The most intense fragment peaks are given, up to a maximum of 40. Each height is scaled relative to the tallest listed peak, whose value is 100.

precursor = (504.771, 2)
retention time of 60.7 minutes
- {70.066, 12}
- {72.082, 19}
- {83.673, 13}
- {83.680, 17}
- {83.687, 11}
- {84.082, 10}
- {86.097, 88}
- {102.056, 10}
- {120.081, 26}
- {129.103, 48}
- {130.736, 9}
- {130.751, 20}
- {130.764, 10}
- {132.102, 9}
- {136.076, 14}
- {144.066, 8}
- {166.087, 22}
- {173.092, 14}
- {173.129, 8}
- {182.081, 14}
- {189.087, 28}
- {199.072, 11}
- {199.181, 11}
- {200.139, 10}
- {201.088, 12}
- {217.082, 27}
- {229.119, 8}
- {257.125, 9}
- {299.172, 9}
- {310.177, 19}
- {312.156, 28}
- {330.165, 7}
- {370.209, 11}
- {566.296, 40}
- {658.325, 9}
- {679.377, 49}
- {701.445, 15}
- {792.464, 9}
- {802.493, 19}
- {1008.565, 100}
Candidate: DTILANAKY
Confidence: 75%
Alternative assignments: DTLIIRDY (confidence 20%)
Precursor neutral mass: 1007.527 Da
Peaks accounted for for the leading candidate: 86.10 (imm. L/I), 679.38 (y6), 566.30 (y5), 189.09 (a2), 312.16 (b3-18), 217.08 (b2), 310.18 (y2), 136.08 (imm. Y), 182.08 (y1), 199.07 (b2-18), 370.21 (LANA internal), 84.08 (imm. K-17), 200.14 (AK internal), 792.46 (y7), 299.17 (LAN internal), 257.13 (ANA internal), 330.17 (b3)

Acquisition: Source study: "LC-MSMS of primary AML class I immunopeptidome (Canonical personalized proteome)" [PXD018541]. The analysed material came from Homo sapiens. No protease step here; the peptides were measured undigested. Mass spectrometer used: Q Exactive HF.